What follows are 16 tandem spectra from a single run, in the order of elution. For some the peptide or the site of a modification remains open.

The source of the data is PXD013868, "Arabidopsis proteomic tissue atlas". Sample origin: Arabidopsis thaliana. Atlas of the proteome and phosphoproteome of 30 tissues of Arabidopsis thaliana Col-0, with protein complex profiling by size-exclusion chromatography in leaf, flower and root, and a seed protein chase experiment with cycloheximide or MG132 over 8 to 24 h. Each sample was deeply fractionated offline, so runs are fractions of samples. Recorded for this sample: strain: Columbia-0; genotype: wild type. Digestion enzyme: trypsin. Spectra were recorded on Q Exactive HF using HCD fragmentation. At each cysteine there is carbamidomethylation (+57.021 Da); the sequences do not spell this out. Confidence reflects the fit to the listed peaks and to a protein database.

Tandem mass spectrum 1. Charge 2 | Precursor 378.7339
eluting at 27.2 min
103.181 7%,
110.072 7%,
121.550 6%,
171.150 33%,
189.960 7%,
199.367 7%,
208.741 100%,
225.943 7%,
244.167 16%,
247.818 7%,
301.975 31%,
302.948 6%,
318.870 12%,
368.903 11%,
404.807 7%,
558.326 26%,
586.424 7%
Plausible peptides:
1) VVSNLPK (uncertain, 60%)
Ions assigned: a2 at 171.150; y2 at 244.167; y5 at 558.326

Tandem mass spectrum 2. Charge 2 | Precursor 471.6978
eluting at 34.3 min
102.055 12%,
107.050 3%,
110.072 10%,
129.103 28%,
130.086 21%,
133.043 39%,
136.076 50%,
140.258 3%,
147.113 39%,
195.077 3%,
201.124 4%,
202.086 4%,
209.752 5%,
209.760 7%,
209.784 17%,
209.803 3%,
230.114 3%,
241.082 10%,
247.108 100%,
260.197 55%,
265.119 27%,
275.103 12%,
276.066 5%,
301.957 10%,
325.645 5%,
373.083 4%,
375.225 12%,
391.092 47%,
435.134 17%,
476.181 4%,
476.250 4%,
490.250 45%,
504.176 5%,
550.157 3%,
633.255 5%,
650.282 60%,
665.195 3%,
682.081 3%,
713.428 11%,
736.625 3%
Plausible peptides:
1) EYCDDIK (probable, 95%)
Molecular formula: C39H59N9O16S
Precursor mass error: +1.1 ppm
Protein: Tyrosine--tRNA ligase 1, cytoplasmic (At2g33840, Q8S9J2)
Ions assigned: a1 at 102.055; y1-H2O at 129.103; y1-NH3 at 130.086; imm. C(cam) at 133.043; imm. Y at 136.076; y1 at 147.113; y2 at 260.197; a2 at 265.119; b2-H2O at 275.103; internal-CD at 276.066; y5^2 at 325.645; y3 at 375.225; internal-CDD at 391.092; b3-H2O at 435.134; y4 at 490.250; internal-CDDI at 504.176; b4-H2O at 550.157; y5-NH3 at 633.255; y5 at 650.282

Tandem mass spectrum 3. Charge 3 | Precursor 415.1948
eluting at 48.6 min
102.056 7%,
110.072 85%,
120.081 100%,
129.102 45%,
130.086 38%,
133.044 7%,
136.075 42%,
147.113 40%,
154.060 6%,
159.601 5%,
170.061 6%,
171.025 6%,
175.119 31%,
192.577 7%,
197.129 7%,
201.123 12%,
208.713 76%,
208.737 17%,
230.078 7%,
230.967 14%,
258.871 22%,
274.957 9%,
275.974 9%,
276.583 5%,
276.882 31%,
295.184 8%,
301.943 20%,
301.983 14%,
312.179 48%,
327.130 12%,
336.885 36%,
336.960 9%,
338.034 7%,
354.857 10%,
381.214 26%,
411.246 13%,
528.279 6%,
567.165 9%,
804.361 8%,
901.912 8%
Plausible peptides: no reliable match

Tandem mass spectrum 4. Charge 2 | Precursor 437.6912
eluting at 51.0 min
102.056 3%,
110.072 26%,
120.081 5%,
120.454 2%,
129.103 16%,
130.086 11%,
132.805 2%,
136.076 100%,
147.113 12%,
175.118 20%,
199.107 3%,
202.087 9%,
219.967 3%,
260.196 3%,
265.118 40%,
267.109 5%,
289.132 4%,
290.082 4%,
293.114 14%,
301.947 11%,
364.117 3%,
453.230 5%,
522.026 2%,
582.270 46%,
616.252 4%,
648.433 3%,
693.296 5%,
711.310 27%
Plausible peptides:
1) YESSSSSK (uncertain, 50%)
Ions assigned: imm. E at 102.056; y1-H2O at 129.103; y1-NH3 at 130.086; imm. Y at 136.076; y1 at 147.113; a2 at 265.118; b2 at 293.114; y6 at 582.270; y7-H2O at 693.296; y7 at 711.310

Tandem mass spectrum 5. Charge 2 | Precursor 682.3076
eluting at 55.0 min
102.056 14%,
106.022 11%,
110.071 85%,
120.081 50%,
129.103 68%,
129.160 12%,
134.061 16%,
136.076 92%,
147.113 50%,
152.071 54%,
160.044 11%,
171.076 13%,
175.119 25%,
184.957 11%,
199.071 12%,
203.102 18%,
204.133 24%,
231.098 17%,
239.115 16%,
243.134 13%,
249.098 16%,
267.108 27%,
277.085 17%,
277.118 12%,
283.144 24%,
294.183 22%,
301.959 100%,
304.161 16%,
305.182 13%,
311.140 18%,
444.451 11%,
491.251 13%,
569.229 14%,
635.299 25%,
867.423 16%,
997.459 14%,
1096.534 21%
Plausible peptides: no reliable match

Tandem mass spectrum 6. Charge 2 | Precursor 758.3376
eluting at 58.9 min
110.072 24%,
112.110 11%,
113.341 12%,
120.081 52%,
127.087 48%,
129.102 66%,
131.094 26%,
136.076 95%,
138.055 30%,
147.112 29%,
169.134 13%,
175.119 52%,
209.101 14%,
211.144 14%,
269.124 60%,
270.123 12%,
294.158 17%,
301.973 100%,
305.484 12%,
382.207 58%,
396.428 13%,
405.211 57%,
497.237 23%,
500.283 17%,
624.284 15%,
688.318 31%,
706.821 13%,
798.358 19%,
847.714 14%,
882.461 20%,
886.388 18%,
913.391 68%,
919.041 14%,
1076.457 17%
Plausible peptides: not identified

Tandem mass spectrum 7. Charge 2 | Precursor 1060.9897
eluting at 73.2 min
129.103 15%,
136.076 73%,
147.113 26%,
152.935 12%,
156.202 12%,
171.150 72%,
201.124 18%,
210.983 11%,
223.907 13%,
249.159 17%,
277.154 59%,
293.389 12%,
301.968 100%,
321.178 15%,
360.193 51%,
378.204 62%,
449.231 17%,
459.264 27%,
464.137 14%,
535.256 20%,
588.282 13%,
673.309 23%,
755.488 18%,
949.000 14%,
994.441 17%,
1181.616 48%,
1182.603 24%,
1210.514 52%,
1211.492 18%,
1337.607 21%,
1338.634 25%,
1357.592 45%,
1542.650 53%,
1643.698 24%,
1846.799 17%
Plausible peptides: unassigned

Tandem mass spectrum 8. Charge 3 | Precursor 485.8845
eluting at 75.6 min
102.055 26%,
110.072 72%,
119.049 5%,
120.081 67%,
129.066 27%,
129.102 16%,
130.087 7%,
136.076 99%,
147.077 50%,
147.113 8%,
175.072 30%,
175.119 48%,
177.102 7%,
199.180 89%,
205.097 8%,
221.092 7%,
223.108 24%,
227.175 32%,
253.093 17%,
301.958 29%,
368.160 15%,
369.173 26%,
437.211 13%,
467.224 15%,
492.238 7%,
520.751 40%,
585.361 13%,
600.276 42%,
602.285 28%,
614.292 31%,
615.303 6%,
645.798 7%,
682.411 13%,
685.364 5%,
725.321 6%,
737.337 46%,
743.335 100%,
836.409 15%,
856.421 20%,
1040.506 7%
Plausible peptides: no peptide assigned

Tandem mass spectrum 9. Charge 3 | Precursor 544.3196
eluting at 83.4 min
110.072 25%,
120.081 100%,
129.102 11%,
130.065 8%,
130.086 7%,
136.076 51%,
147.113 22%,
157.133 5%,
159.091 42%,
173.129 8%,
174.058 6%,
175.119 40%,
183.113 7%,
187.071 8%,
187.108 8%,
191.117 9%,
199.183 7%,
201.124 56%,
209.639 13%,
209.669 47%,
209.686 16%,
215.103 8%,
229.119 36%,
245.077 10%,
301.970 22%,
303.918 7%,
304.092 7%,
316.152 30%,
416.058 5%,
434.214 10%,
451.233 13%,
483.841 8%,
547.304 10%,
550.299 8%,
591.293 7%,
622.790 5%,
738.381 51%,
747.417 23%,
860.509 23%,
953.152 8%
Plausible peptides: unidentified

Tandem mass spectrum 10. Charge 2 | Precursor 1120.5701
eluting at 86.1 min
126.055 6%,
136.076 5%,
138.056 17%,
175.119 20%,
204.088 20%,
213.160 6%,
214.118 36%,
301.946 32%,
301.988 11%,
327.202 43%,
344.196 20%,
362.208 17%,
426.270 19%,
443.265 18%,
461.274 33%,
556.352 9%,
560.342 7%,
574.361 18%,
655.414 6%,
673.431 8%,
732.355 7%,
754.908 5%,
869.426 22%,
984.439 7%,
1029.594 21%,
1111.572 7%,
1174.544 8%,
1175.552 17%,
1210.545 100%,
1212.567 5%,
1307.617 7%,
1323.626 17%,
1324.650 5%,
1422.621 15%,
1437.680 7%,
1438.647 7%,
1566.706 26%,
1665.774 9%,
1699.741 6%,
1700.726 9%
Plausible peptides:
1) IFTVLVENLPEDHSNENIR at M+1 (probable, 90%)
Molecular formula: C98H155N27O33
Ions assigned: y1 at 175.119; internal-VL at 213.160; b3-H2O at 344.196; b3 at 362.208; b4-H2O at 443.265; b4 at 461.274; b5-H2O at 556.352; b5 at 574.361; b6-H2O at 655.414; b6 at 673.431; y6 at 732.355; y7 at 869.426; y8 at 984.439; b9 at 1029.594; parent-NH3^2 at 1111.572; y10 at 1210.545; y11 at 1323.626; y12 at 1437.680; y13 at 1566.706; y14 at 1665.774

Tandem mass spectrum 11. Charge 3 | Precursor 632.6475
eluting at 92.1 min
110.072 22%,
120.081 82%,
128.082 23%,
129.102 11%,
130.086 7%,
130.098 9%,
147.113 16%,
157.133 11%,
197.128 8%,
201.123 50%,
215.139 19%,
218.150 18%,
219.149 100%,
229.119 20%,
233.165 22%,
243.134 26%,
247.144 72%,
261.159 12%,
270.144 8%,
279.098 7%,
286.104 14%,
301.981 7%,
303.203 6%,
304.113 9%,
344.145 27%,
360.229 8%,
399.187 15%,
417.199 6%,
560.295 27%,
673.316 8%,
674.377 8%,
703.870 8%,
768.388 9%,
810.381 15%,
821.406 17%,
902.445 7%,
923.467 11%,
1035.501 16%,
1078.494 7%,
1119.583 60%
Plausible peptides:
1) [+42.0106]-M[+15.9949]EETKPKRTNEEFAK (uncertain, 45%)
Ions assigned: imm. F at 120.081; y1-H2O at 129.102; y1-NH3 at 130.086; y1 at 147.113; y2-NH3 at 201.123; y2 at 218.150; y11^2 at 674.377; b7 at 902.445

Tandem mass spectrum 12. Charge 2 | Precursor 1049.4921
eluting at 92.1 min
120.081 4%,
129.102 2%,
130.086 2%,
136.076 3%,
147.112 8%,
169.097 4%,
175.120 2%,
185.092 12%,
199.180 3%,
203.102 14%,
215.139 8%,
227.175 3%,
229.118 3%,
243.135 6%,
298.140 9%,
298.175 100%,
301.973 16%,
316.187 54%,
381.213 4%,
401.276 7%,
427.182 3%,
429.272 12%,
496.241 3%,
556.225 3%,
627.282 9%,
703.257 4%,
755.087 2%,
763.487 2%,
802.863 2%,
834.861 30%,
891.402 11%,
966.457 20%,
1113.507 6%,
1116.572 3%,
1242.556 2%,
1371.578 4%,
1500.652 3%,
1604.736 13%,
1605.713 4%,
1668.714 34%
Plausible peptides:
1) TTILPAEEEM[+15.9949]PEIMDSFK at M+1 (probable, 90%)
Molecular formula: C91H145N19O33S2
Ions assigned: imm. F at 120.081; y1-H2O at 129.102; y1-NH3 at 130.086; y1 at 147.112; internal-PA at 169.097; b2-H2O at 185.092; internal-IL-CO at 199.180; b2 at 203.102; internal-TI at 215.139; internal-IL at 227.175; internal-EI at 243.135; internal-PAE at 298.140; b3-H2O at 298.175; b3 at 316.187; y3 at 381.213; a4 at 401.276; internal-PAEE at 427.182; b4 at 429.272; y4 at 496.241; internal-PAEEE at 556.225; y5 at 627.282; internal-PAEEEM[+15.9949] at 703.257; y14-CH4SO^2 at 802.863; y14^2 at 834.861; y15^2 at 891.402; y8 at 966.457; y9 at 1113.507; y10 at 1242.556; y11 at 1371.578; y14 at 1668.714

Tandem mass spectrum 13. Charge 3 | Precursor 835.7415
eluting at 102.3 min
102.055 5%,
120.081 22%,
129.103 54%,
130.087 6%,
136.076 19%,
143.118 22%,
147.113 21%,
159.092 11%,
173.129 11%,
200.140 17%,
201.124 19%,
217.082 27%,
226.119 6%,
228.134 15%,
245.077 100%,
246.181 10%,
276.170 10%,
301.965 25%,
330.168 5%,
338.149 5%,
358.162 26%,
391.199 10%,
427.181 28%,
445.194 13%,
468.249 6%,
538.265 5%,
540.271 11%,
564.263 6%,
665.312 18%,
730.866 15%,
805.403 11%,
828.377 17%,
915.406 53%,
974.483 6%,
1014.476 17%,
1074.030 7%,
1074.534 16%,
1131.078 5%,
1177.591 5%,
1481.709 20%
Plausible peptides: unknown

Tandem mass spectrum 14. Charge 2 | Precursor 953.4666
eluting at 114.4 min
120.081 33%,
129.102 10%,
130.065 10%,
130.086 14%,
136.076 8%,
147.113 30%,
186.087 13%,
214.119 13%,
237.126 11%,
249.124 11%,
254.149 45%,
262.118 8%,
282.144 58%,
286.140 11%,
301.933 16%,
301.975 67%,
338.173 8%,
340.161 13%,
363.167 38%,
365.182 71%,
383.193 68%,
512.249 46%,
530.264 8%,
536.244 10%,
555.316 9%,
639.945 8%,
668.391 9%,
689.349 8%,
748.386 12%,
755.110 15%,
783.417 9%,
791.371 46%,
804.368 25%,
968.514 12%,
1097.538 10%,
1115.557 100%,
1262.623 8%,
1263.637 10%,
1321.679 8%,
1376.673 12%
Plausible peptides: unidentified

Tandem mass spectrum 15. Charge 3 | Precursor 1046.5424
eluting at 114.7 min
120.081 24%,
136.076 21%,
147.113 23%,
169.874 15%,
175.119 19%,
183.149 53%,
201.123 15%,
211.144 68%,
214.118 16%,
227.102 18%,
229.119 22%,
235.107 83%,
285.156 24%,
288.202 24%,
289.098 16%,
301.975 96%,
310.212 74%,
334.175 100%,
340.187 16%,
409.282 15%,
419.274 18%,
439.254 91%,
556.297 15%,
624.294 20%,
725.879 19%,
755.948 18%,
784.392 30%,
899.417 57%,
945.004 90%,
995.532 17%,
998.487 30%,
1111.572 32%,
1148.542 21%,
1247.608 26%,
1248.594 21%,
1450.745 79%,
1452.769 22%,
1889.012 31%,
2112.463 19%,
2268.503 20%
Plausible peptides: no peptide assigned

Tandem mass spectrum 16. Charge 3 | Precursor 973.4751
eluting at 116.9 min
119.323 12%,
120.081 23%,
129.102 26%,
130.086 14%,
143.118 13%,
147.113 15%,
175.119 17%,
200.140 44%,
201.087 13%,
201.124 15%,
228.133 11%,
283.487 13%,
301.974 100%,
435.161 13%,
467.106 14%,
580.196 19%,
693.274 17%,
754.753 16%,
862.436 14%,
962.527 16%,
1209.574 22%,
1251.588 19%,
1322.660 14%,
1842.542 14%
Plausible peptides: not identified